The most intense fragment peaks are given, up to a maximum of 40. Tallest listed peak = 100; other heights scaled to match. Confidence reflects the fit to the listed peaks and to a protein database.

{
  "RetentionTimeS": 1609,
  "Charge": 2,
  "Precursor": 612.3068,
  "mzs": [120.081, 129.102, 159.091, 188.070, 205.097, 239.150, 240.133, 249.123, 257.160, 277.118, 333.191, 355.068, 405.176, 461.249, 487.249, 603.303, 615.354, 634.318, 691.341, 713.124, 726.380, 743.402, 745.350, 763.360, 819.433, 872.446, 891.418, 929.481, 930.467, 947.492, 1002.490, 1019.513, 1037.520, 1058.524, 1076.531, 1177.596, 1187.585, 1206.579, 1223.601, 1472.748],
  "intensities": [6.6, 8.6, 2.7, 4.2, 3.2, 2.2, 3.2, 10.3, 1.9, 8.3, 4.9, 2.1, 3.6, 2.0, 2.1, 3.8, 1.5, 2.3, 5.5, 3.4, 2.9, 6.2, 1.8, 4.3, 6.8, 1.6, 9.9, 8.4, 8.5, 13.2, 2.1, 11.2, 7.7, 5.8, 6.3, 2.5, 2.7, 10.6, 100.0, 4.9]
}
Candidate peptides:
- FEQKTEQKW, confident
Modified residues: none
Theoretical neutral mass: 1222.5982 Da
Bonds covered: 8 of 8
Species: Homo sapiens
Measured neutral mass: 1222.599 Da
Labelled peaks: {"F immonium": 120.081, "W immonium": 159.091, "y1": 205.097, "a2": 249.123, "int(QK)": 257.160, "b2": 277.118, "y2": 333.191, "b3": 405.176, "y3": 461.249, "int(EQKT)": 487.249, "precursor-18^2+": 603.303, "b5": 634.318, "y5": 691.341, "b6-18": 745.350, "b6": 763.360, "y6": 819.433, "b7": 891.418, "y7-18": 929.481, "y7-17": 930.467, "y7": 947.492, "b8-17": 1002.490, "b8": 1019.513, "y8-18": 1058.524, "y8": 1076.531, "precursor": 1223.601}

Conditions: Origin (species): Homo sapiens. Recorded for this sample: strain: C8166; material: T cell line cells; treatment: HIV-1 IIIB infection; extract: HLA class I-bound peptides (W6/32 immunoprecipitation). Digestion protocol: none (no protease). For these measurements the instrument was Orbitrap Fusion Lumos.